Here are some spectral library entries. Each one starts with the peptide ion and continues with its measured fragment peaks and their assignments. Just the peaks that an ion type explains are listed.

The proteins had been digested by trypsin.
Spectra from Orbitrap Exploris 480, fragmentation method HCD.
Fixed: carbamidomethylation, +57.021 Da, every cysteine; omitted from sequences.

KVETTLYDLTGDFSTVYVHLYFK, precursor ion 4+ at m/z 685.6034
120.081	584	imm F
129.102	249	y1-H2O
130.086	59	y1-NH3
136.076	999	imm Y
147.113	119	y1
159.077	78	internal-TG
173.129	46	internal-TV-CO
187.145	55	internal-TL-CO
201.123	173	internal-TV
207.113	35	internal-FS-CO
215.140	50	internal-TL
228.172	37	b2
229.119	76	internal-VE
235.107	116	internal-FS
251.151	45	internal-HL
263.103	37	internal-DF
274.103	254	internal-TGD
279.098	200	internal-YD
294.181	164	y2
320.125	41	internal-GDF
357.215	57	b3
392.181	59	internal-LYD
400.197	63	internal-YVH
414.212	45	internal-HLY
445.231	45	internal-ETTL
457.246	145	y3
513.286	86	internal-YVHL
541.295	84	b5-H2O
559.310	108	b5
570.329	116	y4
628.838	70	y10 2+
644.403	35	a6
654.389	93	b6-H2O
672.394	447	b6
702.374	53	y11 2+
707.387	298	y5
788.394	81	y13 2+
806.455	134	y6
835.460	78	b7
838.918	51	y14 2+
839.419	58	y14 2+ isotope
932.480	36	b8-H2O
950.482	505	b8
969.519	413	y7
1063.566	77	b9
1068.590	170	y8
1169.637	135	y9
1256.672	164	y10
Match probability: 99%

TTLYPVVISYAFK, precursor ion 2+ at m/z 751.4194
120.081	119	imm F
129.102	71	y1-H2O
130.087	122	y1-NH3
136.076	273	imm Y
147.113	54	y1
169.133	197	internal-PV-CO
175.107	159	a2
185.092	589	b2-H2O
187.144	29	internal-TL-CO
197.128	241	internal-PV
203.103	343	b2
215.140	31	internal-TL
261.124	34	internal-YP
294.182	76	y2
296.197	230	internal-PVV
298.176	999	b3-H2O
316.188	204	b3
322.141	59	internal-SYA
365.221	90	y3
409.282	108	internal-PVVI
435.225	47	internal-ISYA
459.263	38	internal-YPVV
496.315	53	internal-PVVIS
512.298	157	y9 2+
528.281	193	y4
597.299	22	y5-H2O
615.312	212	y5
641.368	55	y11-H2O 2+
728.397	206	y6
827.466	262	y7
926.540	121	y8
1023.587	930	y9
1186.651	155	y10
1299.725	57	y11
Match probability: 99%

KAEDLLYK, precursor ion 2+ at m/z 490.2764
129.102	999	y1-H2O
130.086	272	y1-NH3
136.076	505	imm Y
147.113	455	y1
173.093	166	internal-AE-CO
183.113	98	b2-NH3
201.086	109	internal-AE
229.117	32	internal-DL
292.165	62	y2-H2O
310.176	416	y2
316.113	134	internal-AED
329.181	54	b3
342.202	53	internal-DLL
358.160	94	internal-EDL
423.258	96	y3
426.194	37	b4-H2O
427.181	71	b4-NH3
429.197	132	internal-AEDL
444.208	64	b4
471.243	54	internal-EDLL
481.763	204	prec-NH3 2+
529.295	36	a5
536.348	81	y4
540.268	106	b5-NH3
557.293	159	b5
642.384	79	a6
651.368	70	y5
653.353	58	b6-NH3
670.377	141	b6
780.415	201	y6
833.431	53	b7
851.451	507	y7
Match probability: 99%